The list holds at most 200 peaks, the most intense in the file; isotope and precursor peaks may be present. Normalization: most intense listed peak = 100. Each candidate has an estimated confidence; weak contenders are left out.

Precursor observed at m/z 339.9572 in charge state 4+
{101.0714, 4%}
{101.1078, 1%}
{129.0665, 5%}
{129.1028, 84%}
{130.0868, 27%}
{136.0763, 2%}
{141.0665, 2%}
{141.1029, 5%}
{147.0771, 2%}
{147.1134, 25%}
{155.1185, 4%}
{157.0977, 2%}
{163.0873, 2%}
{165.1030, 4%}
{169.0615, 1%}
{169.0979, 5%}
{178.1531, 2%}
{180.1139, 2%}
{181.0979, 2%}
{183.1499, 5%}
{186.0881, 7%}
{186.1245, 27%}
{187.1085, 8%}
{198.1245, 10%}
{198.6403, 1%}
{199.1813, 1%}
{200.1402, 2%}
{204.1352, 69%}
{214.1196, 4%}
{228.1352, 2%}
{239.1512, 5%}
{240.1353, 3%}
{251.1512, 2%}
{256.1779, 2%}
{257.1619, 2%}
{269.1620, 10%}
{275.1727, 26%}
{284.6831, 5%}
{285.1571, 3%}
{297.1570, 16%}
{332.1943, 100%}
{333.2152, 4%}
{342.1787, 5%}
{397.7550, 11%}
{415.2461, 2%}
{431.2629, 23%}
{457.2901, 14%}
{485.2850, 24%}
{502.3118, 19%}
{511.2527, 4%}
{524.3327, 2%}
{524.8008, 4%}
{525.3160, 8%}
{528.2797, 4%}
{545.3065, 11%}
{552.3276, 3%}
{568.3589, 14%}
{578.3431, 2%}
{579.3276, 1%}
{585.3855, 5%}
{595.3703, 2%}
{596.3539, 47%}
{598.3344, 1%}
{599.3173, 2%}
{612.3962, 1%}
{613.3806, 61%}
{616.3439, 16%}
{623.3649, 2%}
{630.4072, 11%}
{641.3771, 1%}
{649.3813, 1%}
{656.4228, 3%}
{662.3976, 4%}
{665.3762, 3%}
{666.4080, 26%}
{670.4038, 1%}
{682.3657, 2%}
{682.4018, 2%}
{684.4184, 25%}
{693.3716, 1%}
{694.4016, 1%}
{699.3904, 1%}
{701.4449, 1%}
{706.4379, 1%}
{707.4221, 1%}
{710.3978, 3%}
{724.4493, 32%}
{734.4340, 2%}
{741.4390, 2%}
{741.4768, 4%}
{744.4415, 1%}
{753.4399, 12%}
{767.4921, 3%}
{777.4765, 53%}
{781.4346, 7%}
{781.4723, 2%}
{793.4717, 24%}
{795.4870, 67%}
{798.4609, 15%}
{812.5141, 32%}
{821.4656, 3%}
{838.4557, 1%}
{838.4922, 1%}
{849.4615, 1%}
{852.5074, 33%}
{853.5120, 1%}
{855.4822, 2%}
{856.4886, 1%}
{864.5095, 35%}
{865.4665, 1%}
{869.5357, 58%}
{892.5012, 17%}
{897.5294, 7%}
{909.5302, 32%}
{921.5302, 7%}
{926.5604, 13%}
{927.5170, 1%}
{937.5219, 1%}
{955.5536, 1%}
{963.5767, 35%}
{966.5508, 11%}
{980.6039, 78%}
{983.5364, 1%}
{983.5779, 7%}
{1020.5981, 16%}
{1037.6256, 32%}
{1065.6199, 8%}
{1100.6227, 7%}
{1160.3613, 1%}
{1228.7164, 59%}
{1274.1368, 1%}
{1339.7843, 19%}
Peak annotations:
- 147.1134: y1 +K
- 204.1352: y2 +G
- 275.1727: y3 +A
- 332.1943: y4 +G
- 431.2629: y5 +V
- 545.3065: y6 +N
- 616.3439: y7 +A
- 744.4415: y8 +K
- 1228.7164: y13
- 613.3806: b6
- 741.4768: b7 +K
- 812.5141: b8 +A
- 926.5604: b9 +N
- 129.1028: y1-H2O
- 130.0868: y1-NH3
- 186.1245: y2-H2O
- 187.1085: y2-NH3
- 257.1619: y3-H2O
- 528.2797: y6-NH3
- 599.3173: y7-NH3
- 524.3327: b5-H2O
- 525.3160: b5-NH3
- 595.3703: b6-H2O
- 596.3539: b6-NH3
- 724.4493: b7-NH3
- 795.4870: b8-NH3
- 397.7550: b8-H2O++
- 909.5302: b9-NH3
- 1065.6199: b11-NH3
- 101.1078: a1
- 585.3855: a6
- 101.0714: int GA-CO
- 129.0665: int GA
- 157.0977: int VG
- 186.0881: int AN
- 200.1402: int AK
- 214.1196: int NV
- 228.1352: int VGA
- 256.1779: int VR
- 285.1571: int ANV
- 342.1787: int ANVG
ID: KVRGTAKANVGAGK, 99%
Modified residues: none
Elemental formula: C57H105N21O17
Calculated monoisotopic mass: 1355.7997 Da
Mass error: -0.0 ppm
Bonds covered: 9 of 13
Organism: Homo sapiens
Neutral mass: 1355.800 Da

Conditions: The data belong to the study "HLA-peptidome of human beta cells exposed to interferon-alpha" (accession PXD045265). Species: Homo sapiens. Immunopeptidomics of the human ECN90 beta-cell line, resting or exposed to interferon-alpha, to see how the cytokine changes the HLA class I peptide repertoire. Only interferon-alpha-treated runs are present in this subset, with biological replicates split into odd and even HPLC fractions. Experimental condition: strain: ECN90 beta-cell line; material: pancreatic beta cells; treatment: interferon-alpha; fraction: odd HPLC fractions pool. The peptides were not produced by a protease digestion step. The peptides were measured on Q Exactive HF.